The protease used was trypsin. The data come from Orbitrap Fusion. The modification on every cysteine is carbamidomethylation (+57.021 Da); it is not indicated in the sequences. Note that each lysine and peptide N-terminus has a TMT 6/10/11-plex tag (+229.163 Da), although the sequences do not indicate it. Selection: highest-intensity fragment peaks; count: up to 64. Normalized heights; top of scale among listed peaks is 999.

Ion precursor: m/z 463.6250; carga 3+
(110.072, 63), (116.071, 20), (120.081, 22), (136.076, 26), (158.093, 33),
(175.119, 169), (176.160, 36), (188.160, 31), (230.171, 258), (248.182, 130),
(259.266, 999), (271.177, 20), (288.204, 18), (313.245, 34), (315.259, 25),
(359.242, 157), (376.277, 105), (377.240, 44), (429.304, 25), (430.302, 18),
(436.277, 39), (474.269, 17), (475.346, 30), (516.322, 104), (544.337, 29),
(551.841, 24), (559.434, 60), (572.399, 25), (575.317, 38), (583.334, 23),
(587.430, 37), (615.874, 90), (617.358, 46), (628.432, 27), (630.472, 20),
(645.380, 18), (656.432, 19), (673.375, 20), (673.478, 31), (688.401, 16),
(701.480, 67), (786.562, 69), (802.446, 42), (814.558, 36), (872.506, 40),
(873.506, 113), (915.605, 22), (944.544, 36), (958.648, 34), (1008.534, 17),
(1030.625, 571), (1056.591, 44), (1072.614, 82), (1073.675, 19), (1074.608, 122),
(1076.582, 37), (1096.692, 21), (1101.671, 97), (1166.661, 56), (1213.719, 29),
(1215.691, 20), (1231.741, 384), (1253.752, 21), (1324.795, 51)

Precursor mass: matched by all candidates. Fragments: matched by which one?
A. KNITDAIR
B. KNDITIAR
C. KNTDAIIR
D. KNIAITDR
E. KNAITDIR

A, which is KNITDAIR.

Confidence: 99%
Assignments:
b5	1030.625
tag ion	230.171
y1	175.119
y3	359.242
b6	1101.671
a3	786.562
b2	701.480
a1	559.434
y7	802.446
y5	575.317
b1	587.430
b3	814.558
y1-NH3	158.093
a2	673.478
b4	915.605
y2-NH3	271.177
a6	1073.675
y2	288.204
y4	474.269
y6	688.401